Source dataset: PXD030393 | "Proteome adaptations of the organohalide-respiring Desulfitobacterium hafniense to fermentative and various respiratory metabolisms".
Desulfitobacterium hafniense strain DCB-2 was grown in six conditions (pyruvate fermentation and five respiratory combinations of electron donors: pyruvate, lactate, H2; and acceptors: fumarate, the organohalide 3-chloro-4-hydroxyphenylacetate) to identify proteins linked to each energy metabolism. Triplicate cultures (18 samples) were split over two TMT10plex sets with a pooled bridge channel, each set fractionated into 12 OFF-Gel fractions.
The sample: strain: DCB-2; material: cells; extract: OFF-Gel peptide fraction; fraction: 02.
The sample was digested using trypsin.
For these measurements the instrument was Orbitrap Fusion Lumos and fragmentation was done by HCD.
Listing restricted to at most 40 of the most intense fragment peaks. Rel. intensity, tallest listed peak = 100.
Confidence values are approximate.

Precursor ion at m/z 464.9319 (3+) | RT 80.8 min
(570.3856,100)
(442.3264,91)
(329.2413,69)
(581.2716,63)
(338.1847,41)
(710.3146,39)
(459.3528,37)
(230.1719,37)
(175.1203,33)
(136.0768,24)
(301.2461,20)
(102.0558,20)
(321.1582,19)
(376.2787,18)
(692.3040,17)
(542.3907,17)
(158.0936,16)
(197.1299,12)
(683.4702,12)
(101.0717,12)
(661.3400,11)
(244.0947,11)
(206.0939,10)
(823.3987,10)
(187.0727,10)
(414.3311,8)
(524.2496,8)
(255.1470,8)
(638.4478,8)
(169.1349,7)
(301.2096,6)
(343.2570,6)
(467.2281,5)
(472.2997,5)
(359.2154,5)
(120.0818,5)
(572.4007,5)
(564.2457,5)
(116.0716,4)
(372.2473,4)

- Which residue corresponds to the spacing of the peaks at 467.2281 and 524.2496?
  The interval measures 57.0215 and matches glycine (G), residue mass 57.0215.

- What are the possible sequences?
  (+229.16)-VLQIEGGEYR
Est. probability: 99%

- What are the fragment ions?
  101.0717 Imm-Q
102.0558 Imm-E
136.0768 Imm-Y
158.0936 y1-17
175.1203 y1
187.0727 int EG
230.1719 intact tag
244.0947 int EGG
301.2461 a1
321.1582 y2-17
329.2413 b1
338.1847 y2
414.3311 a2
442.3264 b2
467.2281 y3
524.2496 y4
542.3907 a3
564.2457 y5-17
570.3856 b3
581.2716 y5
683.4702 b4
692.3040 y6-18
710.3146 y6
823.3987 y7

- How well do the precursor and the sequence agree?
  From the calculated m/z, 464.9277, an error of +9.1 ppm follows.

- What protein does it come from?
  UPF0251 protein Dhaf_1981 (Dhaf_1981, B8FRA6), residues 86 to 95.

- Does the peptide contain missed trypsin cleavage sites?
  No site was missed.